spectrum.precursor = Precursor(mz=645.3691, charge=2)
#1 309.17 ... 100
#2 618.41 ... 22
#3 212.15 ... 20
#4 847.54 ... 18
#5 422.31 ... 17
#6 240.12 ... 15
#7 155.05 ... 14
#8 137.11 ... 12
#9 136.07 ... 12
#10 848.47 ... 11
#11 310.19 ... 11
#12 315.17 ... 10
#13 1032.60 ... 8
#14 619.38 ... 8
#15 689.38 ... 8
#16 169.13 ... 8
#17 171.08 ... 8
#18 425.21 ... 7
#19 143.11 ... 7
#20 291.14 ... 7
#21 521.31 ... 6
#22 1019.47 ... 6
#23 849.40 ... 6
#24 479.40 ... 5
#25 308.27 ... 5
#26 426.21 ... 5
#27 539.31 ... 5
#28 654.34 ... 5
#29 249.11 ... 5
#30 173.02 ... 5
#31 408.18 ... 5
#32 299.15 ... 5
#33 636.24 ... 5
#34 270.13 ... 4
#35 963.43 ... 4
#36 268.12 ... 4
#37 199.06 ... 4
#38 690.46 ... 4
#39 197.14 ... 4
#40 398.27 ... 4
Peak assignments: y1+ +K[Label:13C(6)15N(2)] = 155.05, y2+ +G = 212.15, y3+ +P = 309.17, y4+ +L = 422.31, y5+ +V = 521.31, y6+ +P = 618.41, y7+ +A = 689.38, y9+ +GT = 847.54, y11+ +GQ = 1032.60, b4+ = 315.17, y1-H2O+ = 137.11, y3-H2O+ = 291.14, b3-H2O+ = 240.12, b5-H2O+ = 425.21, b8-H2O+ = 654.34, b11-H2O+ = 963.43, y6+ 13C = 619.38, y7+ 13C = 690.46, y9+ 13C = 848.47
Matches:
1) GSLGQGTAPVLPGK[Label:13C(6)15N(2)] [0.99]
Mods: a heavy SILAC label on K14; Formula: C50[13C]6H96N14[15N]2O18; Calculated monoisotopic mass: 1288.7230 Da; Precursor error: +0.5 ppm; Matched intensity: 71%; Species: Homo sapiens; Neutral mass: 1288.724 Da; Order taken from the database: G1-L3, G6-T7

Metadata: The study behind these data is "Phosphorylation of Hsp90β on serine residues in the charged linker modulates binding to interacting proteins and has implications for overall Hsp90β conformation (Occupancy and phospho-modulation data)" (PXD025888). The material is from Homo sapiens. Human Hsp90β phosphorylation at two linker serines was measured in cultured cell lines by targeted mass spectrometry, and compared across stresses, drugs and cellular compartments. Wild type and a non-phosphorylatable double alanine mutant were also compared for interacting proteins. Recorded on Orbitrap Fusion. Fragment masses are of low resolution, good to about 0.5 m/z.